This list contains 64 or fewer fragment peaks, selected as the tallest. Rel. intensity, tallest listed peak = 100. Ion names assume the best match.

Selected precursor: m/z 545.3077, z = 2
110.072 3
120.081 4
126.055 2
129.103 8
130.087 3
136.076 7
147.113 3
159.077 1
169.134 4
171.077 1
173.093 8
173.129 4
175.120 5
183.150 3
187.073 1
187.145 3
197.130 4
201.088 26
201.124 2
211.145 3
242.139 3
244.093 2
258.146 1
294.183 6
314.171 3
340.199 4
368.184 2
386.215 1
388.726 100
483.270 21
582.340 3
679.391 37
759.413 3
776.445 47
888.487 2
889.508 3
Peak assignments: 175.120 = y1 +R; 386.215 = y4 +GGP; 483.270 = y5 +P; 242.139 = y5++; 582.340 = y6 +V; 679.391 = y7 +P; 340.199 = y7++; 776.445 = y8 +P; 388.726 = y8++; 201.088 = b2 +AE; 314.171 = b3 +L; 759.413 = y8-NH3; 173.093 = a2; 169.134 = internal PV-CO; 183.150 = internal LP-CO; 197.130 = internal PV; 211.145 = internal LP; 294.183 = internal PPV
Top candidate: AELPPVPGGPR
How sure: very strong, 99%
PTMs: none
Theoretical neutral mass: 1088.5978 Da
Share of listed intensity explained: 84%
Cleavages seen: 7 of 10
From protein: Endonuclease G, mitochondrial (ENDOG, Q14249)
Location: 49-59
Organism: Homo sapiens
Residues whose order the peaks leave open: A1-E2, G8-P10

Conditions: Organism(s): Homo sapiens. The peptide ions were fragmented by HCD.